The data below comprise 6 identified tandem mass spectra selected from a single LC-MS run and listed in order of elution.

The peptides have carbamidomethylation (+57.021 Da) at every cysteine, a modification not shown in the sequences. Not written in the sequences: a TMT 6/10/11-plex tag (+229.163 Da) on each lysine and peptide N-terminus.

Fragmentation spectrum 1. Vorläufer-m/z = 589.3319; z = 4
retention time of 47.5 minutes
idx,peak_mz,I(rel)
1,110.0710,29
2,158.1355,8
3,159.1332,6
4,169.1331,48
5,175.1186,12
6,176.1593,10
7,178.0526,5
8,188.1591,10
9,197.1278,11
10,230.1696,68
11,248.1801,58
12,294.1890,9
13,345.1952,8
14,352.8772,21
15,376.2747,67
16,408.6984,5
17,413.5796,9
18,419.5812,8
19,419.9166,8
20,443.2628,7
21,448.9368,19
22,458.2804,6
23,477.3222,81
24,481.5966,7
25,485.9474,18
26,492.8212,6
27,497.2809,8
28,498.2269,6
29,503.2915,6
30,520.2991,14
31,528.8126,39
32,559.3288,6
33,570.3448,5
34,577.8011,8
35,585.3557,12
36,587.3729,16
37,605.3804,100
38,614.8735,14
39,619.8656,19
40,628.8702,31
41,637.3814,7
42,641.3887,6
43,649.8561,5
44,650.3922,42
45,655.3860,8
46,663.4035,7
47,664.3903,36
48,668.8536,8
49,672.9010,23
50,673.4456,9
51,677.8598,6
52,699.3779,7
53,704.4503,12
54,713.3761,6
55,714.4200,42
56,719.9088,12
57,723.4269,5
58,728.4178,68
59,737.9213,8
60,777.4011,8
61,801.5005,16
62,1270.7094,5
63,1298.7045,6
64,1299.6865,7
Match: KS[+79.9663]REDLSAQPVQTK
Assignment confidence: high, 99%
Mods: phosphorylation on S2
Observed mass: 2353.298 Da
Annotated peaks:
169.1331 internal PV-CO
197.1278 internal PV
230.1696 tag ion
294.1890 y3-H2O++
376.2747 y1
477.3222 y2
528.8126 b5-H3PO4++
577.8011 b5++
585.3557 b6-H3PO4++
587.3729 y3-H2O
605.3804 y3
628.8702 b7-H3PO4++
649.8561 y10-NH3++
664.3903 b8-H3PO4++
668.8536 b7-H2O++
677.8598 b7++
704.4503 y4
713.3761 b8++
728.4178 b9-H3PO4++
777.4011 b9++
801.5005 y5
1298.7045 y10-NH3

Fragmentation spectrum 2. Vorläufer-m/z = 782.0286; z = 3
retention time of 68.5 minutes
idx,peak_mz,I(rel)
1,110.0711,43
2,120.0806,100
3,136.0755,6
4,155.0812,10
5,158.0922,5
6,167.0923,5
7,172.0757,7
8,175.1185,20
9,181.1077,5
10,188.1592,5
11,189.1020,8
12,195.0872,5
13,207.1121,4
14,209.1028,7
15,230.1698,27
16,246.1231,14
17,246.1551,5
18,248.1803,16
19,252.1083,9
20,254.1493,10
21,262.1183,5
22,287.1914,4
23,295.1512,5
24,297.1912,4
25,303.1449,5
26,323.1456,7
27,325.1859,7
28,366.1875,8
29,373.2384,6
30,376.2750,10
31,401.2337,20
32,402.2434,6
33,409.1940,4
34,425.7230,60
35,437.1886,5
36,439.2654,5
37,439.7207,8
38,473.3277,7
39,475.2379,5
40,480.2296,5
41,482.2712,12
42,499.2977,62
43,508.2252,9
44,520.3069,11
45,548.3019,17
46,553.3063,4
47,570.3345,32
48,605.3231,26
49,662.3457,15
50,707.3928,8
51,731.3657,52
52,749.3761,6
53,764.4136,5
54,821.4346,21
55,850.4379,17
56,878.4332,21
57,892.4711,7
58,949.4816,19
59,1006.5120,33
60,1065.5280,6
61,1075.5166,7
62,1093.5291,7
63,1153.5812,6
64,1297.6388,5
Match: GNFGGS[+79.9663]FAGSFGGAGGHAPGVAR
Assignment confidence: fairly high, 95%
Mods: phosphorylation on S6
Observed mass: 2343.064 Da
Annotated peaks:
110.0711 imm. H
120.0806 imm. F
155.0812 internal PG
158.0922 y1-NH3
167.0923 internal GH-CO
175.1185 y1
181.1077 internal HA-CO
195.0872 internal GH
209.1028 internal HA
230.1698 tag ion
246.1551 y2
252.1083 internal GGH
254.1493 internal PGV
262.1183 internal NF
287.1914 b1
323.1456 internal AGGH
325.1859 internal APGV
373.2384 a2
401.2337 b2
402.2434 y4
482.2712 y5-NH3
499.2977 y5
520.3069 a3
548.3019 b3
553.3063 y6-NH3
570.3345 y6
605.3231 b4
662.3457 b5
707.3928 y7
731.3657 b6-H3PO4
749.3761 prec-H3PO4+++
764.4136 y8
821.4346 y9
878.4332 b7-H3PO4
892.4711 y10
1006.5120 y12
1093.5291 b10-H3PO4
1153.5812 y13
1297.6388 y15

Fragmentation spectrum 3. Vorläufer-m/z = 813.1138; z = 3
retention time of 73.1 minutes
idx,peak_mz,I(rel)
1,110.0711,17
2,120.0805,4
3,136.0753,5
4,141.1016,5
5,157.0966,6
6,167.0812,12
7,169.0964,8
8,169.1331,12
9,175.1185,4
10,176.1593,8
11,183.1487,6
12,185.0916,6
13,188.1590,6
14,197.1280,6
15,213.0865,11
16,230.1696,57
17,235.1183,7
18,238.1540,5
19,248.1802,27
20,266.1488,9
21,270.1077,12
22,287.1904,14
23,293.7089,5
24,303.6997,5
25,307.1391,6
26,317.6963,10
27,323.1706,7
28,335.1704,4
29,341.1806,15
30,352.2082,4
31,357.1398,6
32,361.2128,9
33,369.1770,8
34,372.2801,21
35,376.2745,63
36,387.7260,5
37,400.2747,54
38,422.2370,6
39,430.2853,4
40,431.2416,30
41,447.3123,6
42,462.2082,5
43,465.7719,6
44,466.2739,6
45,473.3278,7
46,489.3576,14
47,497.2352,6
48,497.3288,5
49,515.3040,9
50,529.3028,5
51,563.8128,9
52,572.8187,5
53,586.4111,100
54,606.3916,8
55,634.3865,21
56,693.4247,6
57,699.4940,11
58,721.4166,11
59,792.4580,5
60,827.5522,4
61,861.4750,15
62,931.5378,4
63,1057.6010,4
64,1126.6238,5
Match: GIPHSAS[+79.9663]PVSPDGVQIPLK
Assignment confidence: high, 98%
Mods: phosphorylation on S7
Observed mass: 2436.320 Da
Annotated peaks:
110.0711 imm. H
157.0966 internal GV
167.0812 internal SP-H2O
169.1331 internal PV-CO
185.0916 internal SP
197.1280 internal PV
213.0865 internal PD
230.1696 tag ion
235.1183 internal PH
270.1077 internal PDG
287.1904 b1
293.7089 y3++
317.6963 b4++
352.2082 b5-H2O++
357.1398 internal SPDG
361.2128 b5++
369.1770 internal PDGV
372.2801 a2
376.2745 y1
387.7260 b6-H2O++
400.2747 b2
431.2416 b7-H3PO4++
489.3576 y2
497.2352 internal PDGVQ
497.3288 b3
529.3028 b9-H3PO4++
572.8187 b10-H3PO4++
586.4111 y3
606.3916 a4
634.3865 b4
693.4247 a5
699.4940 y4
721.4166 b5
792.4580 b6
827.5522 y5
861.4750 b7-H3PO4
1057.6010 b9-H3PO4

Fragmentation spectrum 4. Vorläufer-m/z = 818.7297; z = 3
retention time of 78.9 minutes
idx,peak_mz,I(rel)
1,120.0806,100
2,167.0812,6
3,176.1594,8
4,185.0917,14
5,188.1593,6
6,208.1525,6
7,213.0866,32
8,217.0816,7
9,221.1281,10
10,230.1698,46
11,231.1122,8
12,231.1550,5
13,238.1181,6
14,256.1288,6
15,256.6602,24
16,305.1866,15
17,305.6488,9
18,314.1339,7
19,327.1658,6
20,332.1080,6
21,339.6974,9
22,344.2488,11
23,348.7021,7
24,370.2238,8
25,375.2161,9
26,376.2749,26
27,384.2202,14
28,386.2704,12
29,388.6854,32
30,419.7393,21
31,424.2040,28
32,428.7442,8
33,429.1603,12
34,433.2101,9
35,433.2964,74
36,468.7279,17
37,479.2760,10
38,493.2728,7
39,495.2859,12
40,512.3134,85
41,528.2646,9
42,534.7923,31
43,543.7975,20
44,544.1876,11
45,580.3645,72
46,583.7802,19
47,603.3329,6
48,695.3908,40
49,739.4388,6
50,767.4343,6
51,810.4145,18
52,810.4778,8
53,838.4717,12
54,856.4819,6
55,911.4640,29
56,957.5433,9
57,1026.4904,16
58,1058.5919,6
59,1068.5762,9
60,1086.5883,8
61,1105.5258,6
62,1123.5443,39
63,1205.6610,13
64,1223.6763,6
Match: RGS[+79.9663]PSAAFTFPDTDDFGK
Assignment confidence: high, 99%
Mods: phosphorylation on S3
Observed mass: 2453.167 Da
Annotated peaks:
120.0806 imm. F
167.0812 internal PS-H2O
185.0917 internal PS
213.0866 internal PD
217.0816 internal DT
230.1698 tag ion
238.1181 internal PSA-H2O
256.1288 internal PSA
256.6602 b3-H3PO4++
305.1866 b4-H3PO4++
305.6488 b3++
314.1339 internal PDT
327.1658 internal PSAA
332.1080 internal DTD
348.7021 b5-H3PO4++
376.2749 y1
384.2202 b6-H3PO4++
386.2704 b1
388.6854 b5-H2O++
419.7393 b7-H3PO4++
424.2040 b6-H2O++
429.1603 internal PDTD
433.2101 b6++
433.2964 y2
468.7279 b7++
493.2728 b8-H3PO4++
512.3134 b3-H3PO4
543.7975 b9-H3PO4++
544.1876 internal PDTDD
580.3645 y3
583.7802 b9-H2O++
695.3908 y4
767.4343 b6-H3PO4
810.4145 y5
838.4717 b7-H3PO4
911.4640 y6
1026.4904 y7
1086.5883 b9-H3PO4
1105.5258 y8-H2O
1123.5443 y8

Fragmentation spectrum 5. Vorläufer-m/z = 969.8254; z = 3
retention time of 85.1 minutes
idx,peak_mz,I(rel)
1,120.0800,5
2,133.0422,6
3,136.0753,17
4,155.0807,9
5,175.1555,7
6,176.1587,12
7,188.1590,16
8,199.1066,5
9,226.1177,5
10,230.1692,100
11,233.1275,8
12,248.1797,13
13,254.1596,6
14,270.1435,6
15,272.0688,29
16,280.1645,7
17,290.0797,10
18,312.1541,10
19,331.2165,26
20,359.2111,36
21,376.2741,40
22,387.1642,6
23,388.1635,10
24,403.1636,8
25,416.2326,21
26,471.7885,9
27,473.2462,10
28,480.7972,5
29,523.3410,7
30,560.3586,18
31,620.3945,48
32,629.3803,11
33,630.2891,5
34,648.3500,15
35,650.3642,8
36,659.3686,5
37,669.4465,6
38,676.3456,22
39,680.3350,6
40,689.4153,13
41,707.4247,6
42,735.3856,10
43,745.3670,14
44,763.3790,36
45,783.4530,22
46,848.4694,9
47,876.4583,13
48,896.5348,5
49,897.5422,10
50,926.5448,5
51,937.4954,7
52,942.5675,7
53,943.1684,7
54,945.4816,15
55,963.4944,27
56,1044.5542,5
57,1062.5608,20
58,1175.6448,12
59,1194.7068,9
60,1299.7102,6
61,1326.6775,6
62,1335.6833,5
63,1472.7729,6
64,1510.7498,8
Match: EGPYSISVLYGDEEVPRS[+79.9663]PFK
Assignment confidence: high, 99%
Mods: phosphorylation on S18
Observed mass: 2906.454 Da
Annotated peaks:
120.0800 imm. F
136.0753 imm. Y
155.0807 internal GP
230.1692 tag ion
254.1596 internal PR
331.2165 a1
359.2111 b1
376.2741 y1
416.2326 b2
471.7885 y6-H3PO4++
523.3410 y2
620.3945 y3
648.3500 a4
650.3642 y9-H3PO4++
676.3456 b4
689.4153 y4-H3PO4
735.3856 a5
745.3670 b5-H2O
763.3790 b5
848.4694 a6
876.4583 b6
942.5675 y6-H3PO4
945.4816 b7-H2O
963.4944 b7
1044.5542 b8-H2O
1062.5608 b8
1175.6448 b9
1299.7102 y9-H3PO4
1510.7498 b12

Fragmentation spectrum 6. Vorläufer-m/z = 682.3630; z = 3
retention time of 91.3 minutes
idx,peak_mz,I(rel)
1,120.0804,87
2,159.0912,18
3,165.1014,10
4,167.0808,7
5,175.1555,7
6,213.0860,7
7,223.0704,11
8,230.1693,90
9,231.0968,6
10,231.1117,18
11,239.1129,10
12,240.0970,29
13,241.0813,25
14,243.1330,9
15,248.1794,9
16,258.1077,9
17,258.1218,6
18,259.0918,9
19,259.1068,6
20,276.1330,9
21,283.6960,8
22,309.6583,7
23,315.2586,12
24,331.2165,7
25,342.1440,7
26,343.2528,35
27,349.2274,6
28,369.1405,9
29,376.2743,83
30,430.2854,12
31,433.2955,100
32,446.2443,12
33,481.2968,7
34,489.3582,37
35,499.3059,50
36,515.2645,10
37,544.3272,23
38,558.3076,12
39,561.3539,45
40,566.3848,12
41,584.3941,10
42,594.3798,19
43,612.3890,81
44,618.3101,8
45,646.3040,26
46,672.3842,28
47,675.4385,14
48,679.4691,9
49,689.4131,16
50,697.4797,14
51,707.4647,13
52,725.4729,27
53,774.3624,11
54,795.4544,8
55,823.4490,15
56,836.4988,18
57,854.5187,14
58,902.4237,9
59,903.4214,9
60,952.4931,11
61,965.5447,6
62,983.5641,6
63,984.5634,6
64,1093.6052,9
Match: ISS[+79.9663]LLEEQFQQGK
Assignment confidence: high, 98%
Mods: phosphorylation on S3
Observed mass: 2044.067 Da
Annotated peaks:
120.0804 imm. F
230.1693 tag ion
231.0968 internal EE-CO
240.0970 internal EQ-H2O
241.0813 internal EE-H2O
243.1330 internal LE
258.1077 internal EQ
259.0918 internal EE
276.1330 internal QF
315.2586 a1
343.2528 b1
376.2743 y1
430.2854 b2
433.2955 y2
499.3059 b3-H3PO4
544.3272 y3-NH3
561.3539 y3
612.3890 b4-H3PO4
672.3842 y4-NH3
689.4131 y4
725.4729 b5-H3PO4
795.4544 a5
823.4490 b5
854.5187 b6-H3PO4
952.4931 b6
983.5641 b7-H3PO4
984.5634 b7-H3PO4 isotope

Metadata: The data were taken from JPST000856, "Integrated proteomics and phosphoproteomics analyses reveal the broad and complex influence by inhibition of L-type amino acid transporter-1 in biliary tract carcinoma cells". The sample comes from Homo sapiens. Conditions of this sample: strain: KKU-213; material: biliary tract cancer cells; extract: IMAC phosphopeptide enrichment. Cleavage enzyme: trypsin. The instrument used was Q Exactive.